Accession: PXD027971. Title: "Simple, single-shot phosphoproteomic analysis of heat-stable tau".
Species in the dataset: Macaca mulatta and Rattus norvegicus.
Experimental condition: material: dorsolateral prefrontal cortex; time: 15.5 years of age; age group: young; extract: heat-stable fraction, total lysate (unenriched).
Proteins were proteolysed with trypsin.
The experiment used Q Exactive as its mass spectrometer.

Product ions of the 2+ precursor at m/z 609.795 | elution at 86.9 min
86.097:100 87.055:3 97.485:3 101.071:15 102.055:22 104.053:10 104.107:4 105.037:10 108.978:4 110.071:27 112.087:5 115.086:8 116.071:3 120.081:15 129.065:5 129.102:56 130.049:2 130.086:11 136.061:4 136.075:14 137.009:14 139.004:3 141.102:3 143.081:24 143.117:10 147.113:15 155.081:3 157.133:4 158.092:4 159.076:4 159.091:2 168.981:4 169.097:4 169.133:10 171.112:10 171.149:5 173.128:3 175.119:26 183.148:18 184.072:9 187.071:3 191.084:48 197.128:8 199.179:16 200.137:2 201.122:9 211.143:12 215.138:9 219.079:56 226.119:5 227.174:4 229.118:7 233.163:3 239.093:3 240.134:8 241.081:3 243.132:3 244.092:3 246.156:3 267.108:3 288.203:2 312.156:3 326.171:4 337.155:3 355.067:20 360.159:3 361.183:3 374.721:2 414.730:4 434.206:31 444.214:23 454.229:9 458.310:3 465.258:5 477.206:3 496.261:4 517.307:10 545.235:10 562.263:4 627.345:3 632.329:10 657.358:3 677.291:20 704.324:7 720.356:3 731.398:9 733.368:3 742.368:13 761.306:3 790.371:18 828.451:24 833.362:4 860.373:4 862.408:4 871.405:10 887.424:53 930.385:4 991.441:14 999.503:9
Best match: SMLPLDQPSCK
Assignment confidence: 0.99
PTMs: none; Calculated mass: 1217.5784 Da; Matched intensity: 45%; Bond coverage: 8 of 10; Order not fixed by the main ion series: S1-M2, S9-C10
Labelled peaks: y1+ at 147.113, y3+ at 337.155, y4+ at 434.206, y5+ at 562.263, y6+ at 677.291, y7+ at 790.371, y8+ at 887.424, y8++ at 444.214, b2+ at 219.079, y1-H2O+ at 129.102, y1-NH3+ at 130.086, y5-NH3+ at 545.235, a2+ at 191.084, internal-PLD at 326.171, internal-PLDQ at 454.229, imm L/I at 86.097, imm Q at 101.071, imm M at 104.053